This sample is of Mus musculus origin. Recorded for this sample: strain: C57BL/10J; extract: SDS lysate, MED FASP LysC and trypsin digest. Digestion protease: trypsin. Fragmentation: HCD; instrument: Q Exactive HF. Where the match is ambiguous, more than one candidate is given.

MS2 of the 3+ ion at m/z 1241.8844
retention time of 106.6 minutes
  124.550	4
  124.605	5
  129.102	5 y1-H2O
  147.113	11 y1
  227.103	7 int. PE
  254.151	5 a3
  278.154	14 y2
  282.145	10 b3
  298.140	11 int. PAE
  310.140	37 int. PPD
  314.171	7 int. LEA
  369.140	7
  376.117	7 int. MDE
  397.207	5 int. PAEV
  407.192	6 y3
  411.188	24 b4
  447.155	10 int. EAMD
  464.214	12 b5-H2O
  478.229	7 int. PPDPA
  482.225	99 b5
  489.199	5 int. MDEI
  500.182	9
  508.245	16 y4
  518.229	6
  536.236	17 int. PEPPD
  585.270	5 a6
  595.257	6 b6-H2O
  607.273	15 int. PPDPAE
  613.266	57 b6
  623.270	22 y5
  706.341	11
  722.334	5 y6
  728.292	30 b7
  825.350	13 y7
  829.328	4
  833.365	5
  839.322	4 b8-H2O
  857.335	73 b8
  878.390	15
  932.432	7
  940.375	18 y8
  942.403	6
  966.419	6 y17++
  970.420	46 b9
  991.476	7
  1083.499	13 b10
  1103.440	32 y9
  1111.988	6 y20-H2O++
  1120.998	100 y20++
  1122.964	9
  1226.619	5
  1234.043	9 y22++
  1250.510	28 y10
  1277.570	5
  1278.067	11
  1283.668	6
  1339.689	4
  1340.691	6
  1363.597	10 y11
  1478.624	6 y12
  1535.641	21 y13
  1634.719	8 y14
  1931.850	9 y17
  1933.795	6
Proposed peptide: [-17.0265]-QGLEAMDEILSSPEPPDPAEVGDLFYDCVDTEMK [near certain]
Molecular formula: C161H243N35O60S3
Monoisotopic mass: 3722.6202 Da
Precursor error: +3.0 ppm
Intensity explained: 86%
Species: Mus musculus
Precursor neutral mass: 3722.631 Da